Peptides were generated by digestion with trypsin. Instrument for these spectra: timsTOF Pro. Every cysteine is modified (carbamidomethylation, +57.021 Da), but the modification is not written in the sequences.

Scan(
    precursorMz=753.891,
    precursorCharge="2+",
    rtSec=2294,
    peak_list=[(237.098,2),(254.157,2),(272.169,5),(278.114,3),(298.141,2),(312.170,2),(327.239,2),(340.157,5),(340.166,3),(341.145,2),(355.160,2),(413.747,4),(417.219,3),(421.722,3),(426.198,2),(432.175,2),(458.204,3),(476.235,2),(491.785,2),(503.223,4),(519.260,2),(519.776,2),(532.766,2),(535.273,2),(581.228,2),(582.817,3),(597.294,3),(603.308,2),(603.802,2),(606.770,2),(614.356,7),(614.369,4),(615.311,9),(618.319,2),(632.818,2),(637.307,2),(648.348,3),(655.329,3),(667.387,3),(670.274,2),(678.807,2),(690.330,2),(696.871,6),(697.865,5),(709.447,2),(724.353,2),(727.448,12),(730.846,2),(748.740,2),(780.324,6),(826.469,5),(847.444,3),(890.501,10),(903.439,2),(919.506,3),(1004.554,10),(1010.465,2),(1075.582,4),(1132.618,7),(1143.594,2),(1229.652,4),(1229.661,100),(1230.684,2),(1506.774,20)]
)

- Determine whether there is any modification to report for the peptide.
  The answer is no.

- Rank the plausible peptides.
  1) GGYPGANYLTLGAPR [confident]

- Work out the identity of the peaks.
  y2 +PR = 272.17, y6 = 614.36, y7 +L = 727.45, y8 +Y = 890.50, y9 +N = 1004.55, y10 +A = 1075.58, y11 +G = 1132.62, y12 +P = 1229.66, y13 2+ +Y = 696.87, b3 +GGY = 278.11, b6 +PGA = 503.22, b8 +NY = 780.32, y7-H2O = 709.45, precursor = 1506.77